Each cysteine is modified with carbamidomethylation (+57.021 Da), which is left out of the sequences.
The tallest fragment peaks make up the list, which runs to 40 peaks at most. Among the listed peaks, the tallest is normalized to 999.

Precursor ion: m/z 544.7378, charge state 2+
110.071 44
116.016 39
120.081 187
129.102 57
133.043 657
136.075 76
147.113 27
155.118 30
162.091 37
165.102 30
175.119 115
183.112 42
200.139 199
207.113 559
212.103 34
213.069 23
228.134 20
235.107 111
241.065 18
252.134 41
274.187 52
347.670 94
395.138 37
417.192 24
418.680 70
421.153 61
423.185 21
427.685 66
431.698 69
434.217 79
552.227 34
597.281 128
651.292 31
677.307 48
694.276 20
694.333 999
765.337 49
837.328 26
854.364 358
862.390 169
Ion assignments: 120.081: imm(F); 133.043: imm(C(cam)); 136.075: imm(Y); 175.119: y1; 207.113: a2; 235.107: b2; 274.187: y2; 347.670: y5^2; 395.138: b3; 417.192: y3-17; 421.153: internal-CPY; 427.685: y6^2; 434.217: y3; 597.281: y4; 677.307: y5-17; 694.333: y5; 854.364: y6
Likeliest peptide: SFCPYCVR
Probability correct: 99%
Other candidates: nothing close
Modifications: only the fixed ones
Chemical formula: C47H69N13O13S2
Precursor error: +2.9 ppm
Explained intensity: 76%
Backbone bonds with an ion: 6 of 7
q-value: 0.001
Precursor neutral mass: 1087.461 Da
Order taken from the database: S1-F2
Looks chimeric with: NLPNVCNMK, 2+, precursor 545.26. Ions: 147.113: y1; 228.134: b2; 552.227: y4; 651.292: y5; 765.337: y6; 862.390: y7

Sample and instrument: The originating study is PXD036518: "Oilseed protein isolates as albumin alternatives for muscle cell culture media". Experimental condition: organism: Brassica napus; material: rapeseed protein isolate; extract: alkaline extraction, acid precipitation, soluble at pH 7.2, ultrafiltration 3 kDa. Digest: trypsin. Spectra were acquired by HCD fragmentation; the instrument was Orbitrap Exploris 480.